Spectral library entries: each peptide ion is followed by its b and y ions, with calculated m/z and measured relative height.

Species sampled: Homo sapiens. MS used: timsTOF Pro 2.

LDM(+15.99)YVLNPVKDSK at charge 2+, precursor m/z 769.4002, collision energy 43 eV
```
349.172	100% "y3"
673.388	89% "y6"
787.431	80% "y7"
539.217	74% "b4"
900.515	61% "y8"
477.267	61% "y4"
638.285	54% "b5"
751.370	52% "b6"
1304.656	46% "b11"
1162.647	44% "y10"
999.583	43% "y9"
376.154	31% "b3"
```

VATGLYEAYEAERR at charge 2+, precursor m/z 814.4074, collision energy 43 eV
```
734.372	100% "b7"
894.443	95% "y7"
331.220	80% "y2"
531.300	75% "y4"
660.342	54% "y5"
442.266	46% "b5"
1299.633	45% "y10"
1453.696	38% "b13"
805.409	35% "b8"
1186.549	33% "y9"
1097.515	22% "b10"
329.182	19% "b4"
```

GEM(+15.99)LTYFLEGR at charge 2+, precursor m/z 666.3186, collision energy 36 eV
```
621.336	100% "y5"
885.446	92% "y7"
334.107	64% "b3"
447.191	61% "b4"
784.399	56% "y6"
474.267	52% "y4"
998.531	45% "y8"
1100.497	33% "b9"
1145.566	33% "y9"
361.183	30% "y3"
548.238	18% "b5"
```

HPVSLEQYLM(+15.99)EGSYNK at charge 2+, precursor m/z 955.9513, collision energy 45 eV
```
511.251	100% "y4"
235.119	89% "b2"
957.435	88% "y8"
697.315	85% "y6"
1214.587	81% "b10"
568.273	79% "y5"
424.219	68% "y3"
1067.552	65% "b9"
1120.498	61% "y9"
954.468	50% "b8"
791.405	42% "b7"
844.351	40% "y7"
663.346	36% "b6"
1676.784	32% "y14"
1577.715	31% "y13"
```

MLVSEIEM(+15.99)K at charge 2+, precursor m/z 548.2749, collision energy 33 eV
```
752.349	100% "y6"
536.275	73% "y4"
851.418	61% "y7"
665.317	57% "y5"
673.359	40% "b6"
294.148	36% "y2"
949.437	35% "b8"
964.502	35% "y8"
802.401	29% "b7"
```

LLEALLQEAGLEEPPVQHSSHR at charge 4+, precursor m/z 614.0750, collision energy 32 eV
```
708.355	100% "y12²⁺"
653.423	95% "b6"
736.866	81% "y13²⁺"
540.339	65% "b5"
522.770	61% "y9²⁺"
651.813	56% "y11²⁺"
227.175	45% "b2"
1044.533	44% "y9"
623.301	43% "y5"
772.384	40% "y14²⁺"
947.481	20% "y8"
```

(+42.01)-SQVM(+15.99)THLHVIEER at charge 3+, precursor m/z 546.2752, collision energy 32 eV
```
690.359	100% "y11²⁺"
391.711	93% "y6²⁺"
645.357	91% "y5"
304.162	90% "y2"
855.403	90% "b7"
546.288	83% "y4"
895.500	78% "y7"
754.388	72% "y12²⁺"
782.416	42% "y6"
742.319	18% "b6"
546.269	17% "b9²⁺"
```

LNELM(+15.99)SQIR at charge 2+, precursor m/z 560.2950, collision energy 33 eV
```
763.413	100% "y6"
650.329	86% "y5"
503.294	72% "y4"
416.262	54% "y3"
1006.499	50% "y8"
892.456	34% "y7"
```

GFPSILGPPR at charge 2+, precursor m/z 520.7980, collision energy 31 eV
```
539.330	100% "y5"
302.150	90% "b3"
739.446	53% "y7"
652.414	48% "y6"
272.172	46% "y2"
866.477	41% "b9"
836.499	37% "y8"
426.246	36% "y4"
369.224	15% "y3"
```

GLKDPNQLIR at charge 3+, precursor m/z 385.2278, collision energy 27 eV
```
288.203	100% "y2"
740.441	94% "y6"
370.724	88% "y6²⁺"
414.235	74% "b4"
643.389	71% "y5"
529.346	69% "y4"
401.287	66% "y3"
855.468	48% "y7"
625.330	45% "b6"
492.285	40% "y8²⁺"
866.473	36% "b8"
753.389	32% "b7"
511.287	7% "b5"
```